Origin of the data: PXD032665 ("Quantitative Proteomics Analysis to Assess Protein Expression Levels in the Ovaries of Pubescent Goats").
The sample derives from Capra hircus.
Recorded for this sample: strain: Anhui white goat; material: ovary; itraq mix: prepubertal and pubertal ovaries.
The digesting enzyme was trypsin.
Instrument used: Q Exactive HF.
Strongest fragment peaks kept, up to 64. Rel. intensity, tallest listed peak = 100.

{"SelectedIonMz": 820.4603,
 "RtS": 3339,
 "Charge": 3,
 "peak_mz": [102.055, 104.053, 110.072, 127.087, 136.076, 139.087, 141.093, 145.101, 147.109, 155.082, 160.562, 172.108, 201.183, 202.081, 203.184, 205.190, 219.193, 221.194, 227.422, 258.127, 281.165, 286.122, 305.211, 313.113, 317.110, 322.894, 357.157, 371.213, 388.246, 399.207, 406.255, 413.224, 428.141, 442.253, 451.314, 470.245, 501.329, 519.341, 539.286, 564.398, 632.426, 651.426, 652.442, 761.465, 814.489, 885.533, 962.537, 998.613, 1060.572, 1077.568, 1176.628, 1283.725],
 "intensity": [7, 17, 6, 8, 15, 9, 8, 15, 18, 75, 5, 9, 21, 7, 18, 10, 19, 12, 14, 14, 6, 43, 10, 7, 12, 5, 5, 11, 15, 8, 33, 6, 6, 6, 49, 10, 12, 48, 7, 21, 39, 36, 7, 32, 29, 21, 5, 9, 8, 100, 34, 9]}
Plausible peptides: {"[iTRAQ8plex]-TILESNDVPGMLAYSLK[iTRAQ8plex]": "99%"}
Calculated monoisotopic mass: 2458.3603 Da; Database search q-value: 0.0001; Neutral mass: 2458.359 Da
Marked peaks: 1077.568 (b(7)), 155.082 (PG internal), 451.314 (y(1)), 519.341 (b(2)), 286.122 (PGM internal), 632.426 (b(3)), 651.426 (y(3)), 1176.628 (b(8)), 406.255 (b(1)), 761.465 (b(4)), 814.489 (y(4)), 885.533 (y(5)), 564.398 (y(2)), 104.053 (M immonium), 136.076 (Y immonium), 501.329 (b(2)-18), 305.211 (intact tag), 1283.725 (y(9)), 998.613 (y(6)), 127.087 (PG-28 internal), 202.081 (SN internal), 102.055 (E immonium), 962.537 (b(6))